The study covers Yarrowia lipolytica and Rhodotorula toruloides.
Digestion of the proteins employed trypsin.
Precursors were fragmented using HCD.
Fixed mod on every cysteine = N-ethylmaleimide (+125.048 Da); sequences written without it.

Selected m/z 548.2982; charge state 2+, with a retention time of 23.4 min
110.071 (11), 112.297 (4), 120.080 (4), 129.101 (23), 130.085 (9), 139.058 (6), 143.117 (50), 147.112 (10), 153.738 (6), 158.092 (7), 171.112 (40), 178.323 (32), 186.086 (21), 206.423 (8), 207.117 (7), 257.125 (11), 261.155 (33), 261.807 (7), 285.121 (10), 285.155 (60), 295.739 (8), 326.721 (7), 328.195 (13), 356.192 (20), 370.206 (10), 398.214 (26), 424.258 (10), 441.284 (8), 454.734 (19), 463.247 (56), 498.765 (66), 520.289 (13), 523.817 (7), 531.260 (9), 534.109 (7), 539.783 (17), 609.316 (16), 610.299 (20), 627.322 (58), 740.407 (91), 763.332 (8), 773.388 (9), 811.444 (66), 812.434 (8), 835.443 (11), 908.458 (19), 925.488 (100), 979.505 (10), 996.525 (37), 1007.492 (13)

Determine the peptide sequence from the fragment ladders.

Charge 2+ and m/z 548.2982 put the neutral mass of the precursor at 1094.582 Da.

y series | from C-terminus | start H2O + H+ (19.018):
y1 147.112: +128.094 = K
y2 261.155: +114.043 = N
y3 398.214: +137.059 = H
y5 627.322: +229.108 = a gap that could be Q + T
y6 740.407: +113.085 = L/I
y7 811.444: +71.037 = A
y8 925.488: +114.044 = N
y9 996.525: +71.037 = A
Between the last y ion and the whole peptide (MH+): 99.06 = V

b ladder (N-terminus first), start = proton (1.007):
b2 171.112: +170.105 = a gap that could be A + V, or G + L/I
b3 285.155: +114.043 = N
b4 356.192: +71.037 = A
b? 835.443: +479.251 = residues left unassigned
Between the last b ion and the whole peptide (MH+ - H2O): 242.14 = a gap that could be E + L/I, or K + N

That gives VANAL{229.108}HNK; these steps do not settle the rest. L = Leu or Ile.

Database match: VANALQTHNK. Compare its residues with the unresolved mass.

QT weighs 229.106, for the gap of 229.108.
Peptide mass: 1094.583 Da (calculated).

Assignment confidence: 99%
Annotated peaks:
147.112 → y1
261.155 → y2
398.214 → y3
627.322 → y5
740.407 → y6
811.444 → y7
925.488 → y8
463.247 → y8 2+
996.525 → y9
498.765 → y9 2+
171.112 → b2
285.155 → b3
356.192 → b4
835.443 → b8
129.101 → y1-H2O
130.085 → y1-NH3
609.316 → y5-H2O
610.299 → y5-NH3
908.458 → y8-NH3
454.734 → y8-NH3 2+
979.505 → y9-NH3
143.117 → a2
328.195 → a4
539.783 → prec-NH3 2+
158.092 → internal AN-CO
186.086 → internal AN
257.125 → internal ANA
370.206 → internal ANAL
110.071 → imm. H